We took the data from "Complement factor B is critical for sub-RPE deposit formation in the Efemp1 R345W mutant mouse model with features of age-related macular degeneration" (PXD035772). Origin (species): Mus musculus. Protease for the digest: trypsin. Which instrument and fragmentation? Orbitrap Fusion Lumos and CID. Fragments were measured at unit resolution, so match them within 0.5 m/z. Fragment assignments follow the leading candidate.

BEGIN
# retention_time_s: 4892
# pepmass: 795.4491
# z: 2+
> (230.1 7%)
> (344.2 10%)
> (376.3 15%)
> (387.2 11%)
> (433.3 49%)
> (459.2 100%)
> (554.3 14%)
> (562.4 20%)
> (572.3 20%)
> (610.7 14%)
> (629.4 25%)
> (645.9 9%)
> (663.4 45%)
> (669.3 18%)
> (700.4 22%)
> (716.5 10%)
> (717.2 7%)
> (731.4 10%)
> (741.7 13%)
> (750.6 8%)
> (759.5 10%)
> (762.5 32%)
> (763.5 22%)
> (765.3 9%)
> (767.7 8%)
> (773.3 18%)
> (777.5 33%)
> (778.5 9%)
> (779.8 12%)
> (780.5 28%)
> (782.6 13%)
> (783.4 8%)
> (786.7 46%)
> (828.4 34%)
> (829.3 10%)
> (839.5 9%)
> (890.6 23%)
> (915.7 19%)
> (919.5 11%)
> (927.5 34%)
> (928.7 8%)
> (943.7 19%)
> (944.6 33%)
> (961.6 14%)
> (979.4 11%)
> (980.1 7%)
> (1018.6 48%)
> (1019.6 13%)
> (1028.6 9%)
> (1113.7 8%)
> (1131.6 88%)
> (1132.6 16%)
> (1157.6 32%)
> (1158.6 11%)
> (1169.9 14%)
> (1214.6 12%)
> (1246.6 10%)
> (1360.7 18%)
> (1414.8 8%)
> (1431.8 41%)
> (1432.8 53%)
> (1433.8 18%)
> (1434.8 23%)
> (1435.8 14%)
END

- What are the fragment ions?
  376.3 (y1 +K(tmt)), 433.3 (y2 +G), 562.4 (y3 +E), 663.4 (y4 +T), 762.5 (y5 +V), 890.6 (y6 +Q), 961.6 (y7 +A), 1018.6 (y8 +G), 1131.6 (y9 +L), 1246.6 (y10 +D), 344.2 (b1 +(tmt)-N), 459.2 (b2 +D), 572.3 (b3 +L), 629.4 (b4 +G), 700.4 (b5 +A), 828.4 (b6 +Q), 927.5 (b7 +V), 1028.6 (b8 +T), 1157.6 (b9 +E), 1214.6 (b10 +G), 554.3 (b3-H2O), 786.7 (precursor-H2O 2+), 829.3 (b6 13C), 928.7 (b7 13C), 1019.6 (y8 13C), 1132.6 (y9 13C), 1158.6 (b9 13C)

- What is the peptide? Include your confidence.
  * (tmt)-NDLGAQVTEGK(tmt) (prob. 0.99)

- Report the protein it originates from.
  Utrophin (Utrn, E9Q6R7), residues 1526 to 1536.